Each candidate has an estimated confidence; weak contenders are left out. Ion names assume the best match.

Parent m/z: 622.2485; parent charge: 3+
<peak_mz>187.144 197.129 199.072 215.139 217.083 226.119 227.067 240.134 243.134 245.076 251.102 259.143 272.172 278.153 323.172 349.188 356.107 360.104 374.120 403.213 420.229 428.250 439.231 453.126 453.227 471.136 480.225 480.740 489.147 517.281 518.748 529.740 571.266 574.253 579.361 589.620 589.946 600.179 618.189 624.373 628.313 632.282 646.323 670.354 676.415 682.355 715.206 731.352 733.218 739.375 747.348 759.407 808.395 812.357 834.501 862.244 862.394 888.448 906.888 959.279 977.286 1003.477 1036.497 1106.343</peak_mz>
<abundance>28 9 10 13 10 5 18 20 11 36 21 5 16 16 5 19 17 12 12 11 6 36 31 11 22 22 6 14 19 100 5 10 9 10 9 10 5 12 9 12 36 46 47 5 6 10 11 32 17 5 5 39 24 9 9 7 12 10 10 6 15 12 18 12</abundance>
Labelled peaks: 215.14 (int(EI-CO)), 217.08 (a2), 227.07 (b2-H2O), 240.13 (int(PAA)), 243.13 (int(EI)), 245.08 (b2), 259.14 (y5++), 278.15 (y2), 349.19 (y3), 356.11 (b3-H2O), 360.10 (int(DED)), 374.12 (b3), 420.23 (y4), 471.14 (b4-H2O), 489.15 (b4), 517.28 (y5), 600.18 (b5-H2O), 618.19 (b5), 628.31 (y6-H2O), 646.32 (y6), 715.21 (b6-H2O), 733.22 (b6), 759.41 (y7), 888.45 (y8), 959.28 (b8-H2O), 977.29 (b8), 1003.48 (y9)
Peptide: EDEDEDEDEIEPAAMK, probability 99%
Calculated mass: 1863.7204 Da
Cleavages seen: 13 of 15
Protein: Nucleolin (NCL, P19338)
Measured neutral mass: 1863.724 Da

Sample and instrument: Derived from Homo sapiens. Recorded for this sample: material: colorectal cancer cell line; extract: HAMMOC phosphopeptide enrichment (TiO2); strain: SW1398. The experiment used HCD for fragmentation.